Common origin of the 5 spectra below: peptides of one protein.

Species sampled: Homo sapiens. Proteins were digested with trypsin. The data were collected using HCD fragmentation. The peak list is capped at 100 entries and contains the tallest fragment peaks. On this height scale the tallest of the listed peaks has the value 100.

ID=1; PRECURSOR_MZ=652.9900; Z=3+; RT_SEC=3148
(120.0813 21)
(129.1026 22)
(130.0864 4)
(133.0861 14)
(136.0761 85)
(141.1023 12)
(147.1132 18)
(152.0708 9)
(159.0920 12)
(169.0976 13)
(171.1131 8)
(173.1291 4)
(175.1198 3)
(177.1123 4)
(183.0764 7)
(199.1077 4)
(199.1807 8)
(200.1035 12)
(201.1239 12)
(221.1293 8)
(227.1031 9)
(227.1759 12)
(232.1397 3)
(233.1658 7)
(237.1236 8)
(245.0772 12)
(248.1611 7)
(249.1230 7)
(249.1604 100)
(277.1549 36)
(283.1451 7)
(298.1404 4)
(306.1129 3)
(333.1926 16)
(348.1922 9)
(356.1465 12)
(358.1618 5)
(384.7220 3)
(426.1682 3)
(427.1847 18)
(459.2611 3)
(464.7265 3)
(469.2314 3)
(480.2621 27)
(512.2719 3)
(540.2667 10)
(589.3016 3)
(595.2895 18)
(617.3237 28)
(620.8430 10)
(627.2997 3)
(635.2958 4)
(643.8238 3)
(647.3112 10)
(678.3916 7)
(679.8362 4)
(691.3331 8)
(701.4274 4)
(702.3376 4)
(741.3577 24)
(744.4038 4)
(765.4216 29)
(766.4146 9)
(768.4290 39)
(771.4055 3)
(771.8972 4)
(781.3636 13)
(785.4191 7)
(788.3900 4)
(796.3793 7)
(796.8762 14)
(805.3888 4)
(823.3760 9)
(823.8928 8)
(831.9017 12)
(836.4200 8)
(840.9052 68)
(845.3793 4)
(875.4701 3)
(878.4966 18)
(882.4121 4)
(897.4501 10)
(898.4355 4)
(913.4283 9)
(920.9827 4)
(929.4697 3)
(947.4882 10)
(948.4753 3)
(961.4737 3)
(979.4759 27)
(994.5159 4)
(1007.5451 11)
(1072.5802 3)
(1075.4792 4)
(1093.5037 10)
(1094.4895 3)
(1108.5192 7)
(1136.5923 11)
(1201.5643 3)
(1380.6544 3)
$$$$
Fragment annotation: 147.1132: y1+ +K, 333.1926: y2+ +W, 480.2621: y3+ +F, 595.2895: y4+ +N(deam), 781.3636: y5+ +W, 882.4121: y6+ +T, 979.4759: y7+ +P, 1108.5192: y8+ +E, 647.3112: y10++ +GK, 1380.6544: y11+ +S, 741.3577: y12++ +T, 805.3888: y13++ +Q, 840.9052: y14++ +A, 897.4501: y15++ +L, 277.1549: b2+ +YL, 348.1922: b3+ +A, 129.1026: y1-H2O+, 130.0864: y1-NH3+, 796.3793: y13-H2O++, 796.8762: y13-NH3++, 831.9017: y14-H2O++, 961.4737: b9-NH3+, 249.1604: a2+, 171.1131: int. PT-CO, 199.1077: int. PT, 200.1035: int. AQ, 227.1031: int. EP, 120.0813: imm F, 136.0761: imm Y, 159.0920: imm W
Candidates, best first:
1. YLAQTSGKEPTWN(deam)FWK (confidence 99%)

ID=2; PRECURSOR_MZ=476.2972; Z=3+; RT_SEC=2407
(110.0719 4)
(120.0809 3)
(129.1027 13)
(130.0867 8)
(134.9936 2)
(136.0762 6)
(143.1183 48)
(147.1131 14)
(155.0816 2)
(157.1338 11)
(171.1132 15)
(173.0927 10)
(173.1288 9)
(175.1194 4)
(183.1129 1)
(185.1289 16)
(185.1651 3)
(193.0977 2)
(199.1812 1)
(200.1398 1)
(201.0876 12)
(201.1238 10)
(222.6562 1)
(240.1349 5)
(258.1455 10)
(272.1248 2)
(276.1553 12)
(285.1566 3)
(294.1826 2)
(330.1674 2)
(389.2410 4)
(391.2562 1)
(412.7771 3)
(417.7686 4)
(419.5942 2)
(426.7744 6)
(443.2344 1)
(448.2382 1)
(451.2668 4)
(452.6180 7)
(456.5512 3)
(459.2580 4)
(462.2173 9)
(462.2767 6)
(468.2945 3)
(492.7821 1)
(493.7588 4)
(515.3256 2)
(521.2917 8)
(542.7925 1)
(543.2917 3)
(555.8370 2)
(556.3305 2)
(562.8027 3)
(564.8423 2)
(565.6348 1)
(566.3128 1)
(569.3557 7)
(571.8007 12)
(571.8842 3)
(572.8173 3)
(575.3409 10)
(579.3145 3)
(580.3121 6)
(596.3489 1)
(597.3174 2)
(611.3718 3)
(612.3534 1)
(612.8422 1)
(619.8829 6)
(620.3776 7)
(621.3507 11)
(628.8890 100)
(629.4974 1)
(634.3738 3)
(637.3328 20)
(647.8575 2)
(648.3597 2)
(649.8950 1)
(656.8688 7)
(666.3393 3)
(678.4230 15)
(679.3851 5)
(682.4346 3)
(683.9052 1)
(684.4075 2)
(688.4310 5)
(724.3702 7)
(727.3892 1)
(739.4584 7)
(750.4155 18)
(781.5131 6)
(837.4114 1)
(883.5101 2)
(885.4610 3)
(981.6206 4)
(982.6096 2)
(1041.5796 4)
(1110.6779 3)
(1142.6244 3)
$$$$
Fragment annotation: 147.1131: y1+ +K, 276.1553: y2+ +E, 389.2410: y3+ +L, 575.3409: y5+ +VS, 688.4310: y6+ +L, 515.3256: y9++ +RGK, 628.8890: y11++ +NI, 419.5942: y11+++, 678.4230: y12++ +V, 452.6180: y12+++, 171.1132: b2+ +AV, 285.1566: b3+ +N, 739.4584: b7+, 426.7744: b8++ +L, 129.1027: y1-H2O+, 130.0867: y1-NH3+, 258.1455: y2-H2O+, 619.8829: y11-H2O++, 620.3776: y11-NH3++, 417.7686: b8-H2O++, 143.1183: a2+, 173.1288: int. SL-CO, 183.1129: int. SL-H2O, 201.1238: int. SL, 330.1674: int. SLE
Candidates, best first:
1. AVNIRGKLVSLEK (confidence 99%)

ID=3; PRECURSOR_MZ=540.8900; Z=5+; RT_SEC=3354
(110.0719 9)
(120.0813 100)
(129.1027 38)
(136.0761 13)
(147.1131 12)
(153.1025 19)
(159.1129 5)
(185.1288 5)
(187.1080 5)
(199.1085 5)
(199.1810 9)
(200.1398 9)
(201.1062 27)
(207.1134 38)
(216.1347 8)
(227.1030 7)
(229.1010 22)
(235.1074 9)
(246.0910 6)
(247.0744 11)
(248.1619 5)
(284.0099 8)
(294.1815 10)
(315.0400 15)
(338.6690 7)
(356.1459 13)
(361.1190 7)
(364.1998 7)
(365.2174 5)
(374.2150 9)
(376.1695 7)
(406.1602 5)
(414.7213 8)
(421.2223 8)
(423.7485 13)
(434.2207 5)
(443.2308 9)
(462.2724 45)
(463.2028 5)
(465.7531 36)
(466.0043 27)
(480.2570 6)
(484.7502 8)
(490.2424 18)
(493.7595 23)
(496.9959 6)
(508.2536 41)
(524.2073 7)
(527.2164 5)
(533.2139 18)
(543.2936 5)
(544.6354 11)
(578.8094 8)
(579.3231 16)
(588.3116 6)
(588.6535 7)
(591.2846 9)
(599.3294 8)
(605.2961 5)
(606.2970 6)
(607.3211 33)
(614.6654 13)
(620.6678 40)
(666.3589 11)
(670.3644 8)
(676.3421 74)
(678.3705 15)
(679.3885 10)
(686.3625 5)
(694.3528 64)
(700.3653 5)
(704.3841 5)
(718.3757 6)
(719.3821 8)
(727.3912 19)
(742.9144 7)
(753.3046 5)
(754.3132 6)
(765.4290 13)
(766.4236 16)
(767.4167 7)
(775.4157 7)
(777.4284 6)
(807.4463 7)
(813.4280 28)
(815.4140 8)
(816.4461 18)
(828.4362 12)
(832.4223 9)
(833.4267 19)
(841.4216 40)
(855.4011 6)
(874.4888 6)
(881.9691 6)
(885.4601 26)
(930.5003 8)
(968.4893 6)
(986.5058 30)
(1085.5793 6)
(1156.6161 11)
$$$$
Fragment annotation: 147.1131: y1+ +K, 294.1815: y2+ +F, 365.2174: y3+ +A, 462.2724: y4+ +P, 599.3294: y5+ +H, 670.3644: y6+ +A, 727.3912: y7+ +G, 364.1998: y7++, 828.4362: y8+ +T, 414.7213: y8++, 885.4601: y9+ +G, 443.2308: y9++, 986.5058: y10+ +T, 493.7595: y10++, 1085.5793: y11+ +V, 543.2936: y11++, 1156.6161: y12+ +A, 578.8094: y12++, 742.9144: y15++ +SKI, 816.4461: y16++ +F, 544.6354: y16+++, 881.9691: y17++ +M, 588.3116: y17+++, 930.5003: y18++ +P, 620.6678: y18+++, 421.2223: b3+ +RTY, 508.2536: b4+ +S, 607.3211: b5+ +V, 694.3528: b6+ +S, 841.4216: b7+ +F, 129.1027: y1-H2O+, 434.2207: y9-H2O++, 968.4893: y10-H2O+, 484.7502: y10-H2O++, 807.4463: y16-H2O++, 490.2424: b4-H2O+, 676.3421: b6-H2O+, 338.6690: b6-H2O++, 480.2570: a4+, 579.3231: a5+, 666.3589: a6+, 813.4280: a7+, 159.1129: int. SV-CO, 185.1288: int. IA, 187.1080: int. SV, 201.1062: int. PM-CO, 207.1134: int. SF-CO, 216.1347: int. SK, 229.1010: int. PM, 235.1074: int. SF, 376.1695: int. FPM, 463.2028: int. SFPM, 704.3841: int. PMFSKI, 110.0719: imm H, 120.0813: imm F, 136.0761: imm Y
Candidates, best first:
1. RTYSVSFPMFSKIAVTGTGAHPAFK (confidence 90%)

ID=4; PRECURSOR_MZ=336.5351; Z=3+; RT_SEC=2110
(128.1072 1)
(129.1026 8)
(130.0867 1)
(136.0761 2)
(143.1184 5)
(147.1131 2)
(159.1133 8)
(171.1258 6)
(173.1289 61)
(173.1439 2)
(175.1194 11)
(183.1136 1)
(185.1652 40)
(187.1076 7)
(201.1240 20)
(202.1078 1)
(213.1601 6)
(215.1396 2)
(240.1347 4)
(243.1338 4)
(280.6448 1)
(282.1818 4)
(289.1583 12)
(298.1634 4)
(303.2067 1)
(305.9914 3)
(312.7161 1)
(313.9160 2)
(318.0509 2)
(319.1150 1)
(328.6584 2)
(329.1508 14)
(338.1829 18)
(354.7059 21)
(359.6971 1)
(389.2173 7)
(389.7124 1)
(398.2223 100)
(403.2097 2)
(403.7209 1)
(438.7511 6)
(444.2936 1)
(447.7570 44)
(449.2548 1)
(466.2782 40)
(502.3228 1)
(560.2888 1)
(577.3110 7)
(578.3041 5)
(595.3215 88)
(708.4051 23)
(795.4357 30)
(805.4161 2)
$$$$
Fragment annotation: 175.1194: y1+ +R, 338.1829: y2+ +Y, 466.2782: y3+ +K, 595.3215: y4+ +E, 298.1634: y4++, 708.4051: y5+ +L, 354.7059: y5++, 795.4357: y6+ +S, 398.2223: y6++, 447.7570: y7++ +V, 213.1601: b2+ +LV, 449.2548: y3-NH3+, 577.3110: y4-H2O+, 289.1583: y4-H2O++, 389.2173: y6-H2O++, 389.7124: y6-NH3++, 438.7511: y7-H2O++, 282.1818: b3-H2O+, 185.1652: a2+, 159.1133: int. VS-CO, 173.1289: int. SL-CO, 183.1136: int. SL-H2O, 187.1076: int. VS, 201.1240: int. SL, 215.1396: int. LE-CO, 243.1338: int. LE, 136.0761: imm Y
Candidates, best first:
1. LVSLEKYR (confidence 99%)

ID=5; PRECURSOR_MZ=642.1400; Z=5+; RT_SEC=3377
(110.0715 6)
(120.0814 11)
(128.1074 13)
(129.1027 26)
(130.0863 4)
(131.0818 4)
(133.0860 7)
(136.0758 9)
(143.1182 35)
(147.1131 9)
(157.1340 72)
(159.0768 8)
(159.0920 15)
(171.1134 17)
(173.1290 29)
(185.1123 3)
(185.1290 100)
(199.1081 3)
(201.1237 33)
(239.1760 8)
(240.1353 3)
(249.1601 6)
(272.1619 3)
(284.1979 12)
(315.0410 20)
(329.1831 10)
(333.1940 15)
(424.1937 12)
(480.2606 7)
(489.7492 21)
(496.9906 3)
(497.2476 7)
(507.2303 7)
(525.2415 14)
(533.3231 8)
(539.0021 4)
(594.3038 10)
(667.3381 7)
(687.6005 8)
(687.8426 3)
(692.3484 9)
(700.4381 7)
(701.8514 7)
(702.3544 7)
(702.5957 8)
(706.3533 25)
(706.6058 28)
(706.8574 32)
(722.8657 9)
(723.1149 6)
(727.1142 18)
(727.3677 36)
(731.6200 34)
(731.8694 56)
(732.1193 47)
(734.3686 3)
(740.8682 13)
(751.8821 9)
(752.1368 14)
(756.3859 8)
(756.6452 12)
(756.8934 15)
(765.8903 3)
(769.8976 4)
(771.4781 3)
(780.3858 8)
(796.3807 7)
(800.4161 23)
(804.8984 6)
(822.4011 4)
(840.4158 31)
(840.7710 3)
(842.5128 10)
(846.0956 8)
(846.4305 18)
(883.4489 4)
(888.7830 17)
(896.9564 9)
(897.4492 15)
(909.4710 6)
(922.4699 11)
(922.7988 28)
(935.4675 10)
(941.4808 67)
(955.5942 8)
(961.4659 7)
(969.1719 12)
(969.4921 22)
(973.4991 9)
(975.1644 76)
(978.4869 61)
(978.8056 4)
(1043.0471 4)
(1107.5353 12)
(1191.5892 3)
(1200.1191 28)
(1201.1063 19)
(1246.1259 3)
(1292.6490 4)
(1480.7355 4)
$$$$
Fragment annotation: 147.1131: y1+ +K, 333.1940: y2+ +W, 480.2606: y3+ +F, 594.3038: y4+ +N, 780.3858: y5+ +W, 978.4869: y7+ +PT, 489.7492: y7++, 1107.5353: y8+ +E, 1292.6490: y10+ +GK, 1480.7355: y12+ +TS, 740.8682: y12++, 804.8984: y13++ +Q, 840.4158: y14++ +A, 896.9564: y15++ +L, 1200.1191: y20++, 800.4161: y20+++, 846.0956: y21+++ +H, 888.7830: y23+++ +GA, 922.4699: y24+++ +T, 941.4808: y25+++ +G, 975.1644: y26+++ +T, 185.1290: b2+ +IA, 284.1979: b3+ +V, 129.1027: y1-H2O+, 130.0863: y1-NH3+, 961.4659: y7-NH3+, 731.8694: y12-H2O++, 796.3807: y13-NH3++, 969.4921: y16-H2O++, 1191.5892: y20-NH3++, 157.1340: a2+, 131.0818: int. TG-CO, 143.1182: int. AV-CO, 159.0768: int. TG, 171.1134: int. AV, 173.1290: int. VT-CO, 199.1081: int. PT, 201.1237: int. VT, 272.1619: int. AVT, 329.1831: int. AVTG, 110.0715: imm H, 120.0814: imm F, 136.0758: imm Y, 159.0920: imm W, 846.4305: y21+++ 13C, 922.7988: y24+++ 13C
Candidates, best first:
1. IAVTGTGAHPAFKYLAQTSGKEPTWNFWK (confidence 99%)

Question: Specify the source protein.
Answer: Glutathione peroxidase 7 (GPX7, Q96SL4).

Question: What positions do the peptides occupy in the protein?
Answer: AVNIRGKLVSLEK (30-42), LVSLEKYR (37-44), RTYSVSFPMFSKIAVTGTGAHPAFK (106-130), IAVTGTGAHPAFKYLAQTSGKEPTWNFWK (118-146), YLAQTSGKEPTWNFWK (131-146).

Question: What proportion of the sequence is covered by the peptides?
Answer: They account for 56 of the protein's 187 residues (30%).